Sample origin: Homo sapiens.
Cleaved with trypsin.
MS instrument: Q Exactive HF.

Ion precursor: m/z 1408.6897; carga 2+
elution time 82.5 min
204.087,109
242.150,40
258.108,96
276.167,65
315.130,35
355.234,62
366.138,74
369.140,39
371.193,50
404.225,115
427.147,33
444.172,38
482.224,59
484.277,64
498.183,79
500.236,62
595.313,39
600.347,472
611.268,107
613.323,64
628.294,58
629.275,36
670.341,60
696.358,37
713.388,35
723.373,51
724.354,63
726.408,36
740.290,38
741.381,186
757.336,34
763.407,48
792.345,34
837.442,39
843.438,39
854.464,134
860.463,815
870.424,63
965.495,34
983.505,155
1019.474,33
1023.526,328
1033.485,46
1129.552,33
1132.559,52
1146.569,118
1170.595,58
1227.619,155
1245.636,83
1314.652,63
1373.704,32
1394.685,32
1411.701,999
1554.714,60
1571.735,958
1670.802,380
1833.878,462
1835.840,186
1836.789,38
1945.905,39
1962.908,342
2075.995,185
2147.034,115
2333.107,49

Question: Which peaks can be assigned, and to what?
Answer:
276.167,y2
404.225,y3
600.347,y5
763.407,y6
860.463,y7
1023.526,y8
1170.595,y9
1227.619,y10
1314.652,y11
1411.701,y12
1571.735,y13
1670.802,y14
1833.878,y15
1962.908,y16
2075.995,y17
2147.034,y18
2333.107,y20
355.234,b3
484.277,b4
670.341,b6
741.381,b7
854.464,b8
983.505,b9
1146.569,b10
1245.636,b11
843.438,y7-NH3
1394.685,y12-NH3
1554.714,y13-NH3
723.373,b7-H2O
724.354,b7-NH3
837.442,b8-NH3
965.495,b9-H2O
1129.552,b10-NH3
713.388,a7
242.150,internal-LQ
258.108,internal-QE
315.130,internal-QEG
371.193,internal-LQE
444.172,internal-QEGQ[Deamidated]

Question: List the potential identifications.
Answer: LLQEGQ[Deamidated]ALEYVC[Carbamidomethyl]PSGFYPYPVQTR, 95%